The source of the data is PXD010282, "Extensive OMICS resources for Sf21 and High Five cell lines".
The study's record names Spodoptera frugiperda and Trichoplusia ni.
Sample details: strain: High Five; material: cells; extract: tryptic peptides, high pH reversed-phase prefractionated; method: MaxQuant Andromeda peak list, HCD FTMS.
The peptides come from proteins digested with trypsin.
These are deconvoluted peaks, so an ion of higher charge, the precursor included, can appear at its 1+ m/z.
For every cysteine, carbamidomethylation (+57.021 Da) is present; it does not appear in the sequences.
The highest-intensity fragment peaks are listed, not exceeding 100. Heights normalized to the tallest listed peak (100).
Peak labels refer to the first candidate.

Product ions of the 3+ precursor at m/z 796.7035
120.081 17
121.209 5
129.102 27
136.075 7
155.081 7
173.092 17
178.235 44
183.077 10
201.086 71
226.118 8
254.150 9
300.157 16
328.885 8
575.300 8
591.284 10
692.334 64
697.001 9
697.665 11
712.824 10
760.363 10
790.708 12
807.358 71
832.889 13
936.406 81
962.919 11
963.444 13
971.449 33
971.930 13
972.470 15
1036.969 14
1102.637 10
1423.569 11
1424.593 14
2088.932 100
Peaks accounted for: 591.284 y5+, 692.334 y6+ +T, 807.358 y7+ +D, 936.406 y8+ +E, 1423.569 y12+, 832.889 y14++ +KL, 971.449 y16++ +YN, 2088.932 y17+ +F, 201.086 b2+ +EA, 300.157 b3+ +V, 962.919 y16-NH3++, 183.077 b2-H2O+, 173.092 a2+, 790.708 precursor-H2O+++, 120.081 imm. F, 136.075 imm. Y
Best candidate: EAVFYNKLDDEKEDTSNSQR
Estimated confidence: 0.90
Mods: none; Formula: C100H154N28O40; Monoisotopic mass: 2387.0877 Da; Precursor error: +0.4 ppm; Share of listed intensity explained: 70%; Backbone bonds with an ion: 9 of 19; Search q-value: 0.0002; Protein's organism: Trichoplusia ni; Residues whose order the peaks leave open: E1-A2, Y5-N6, K7-L8, D9-K12, S16-R20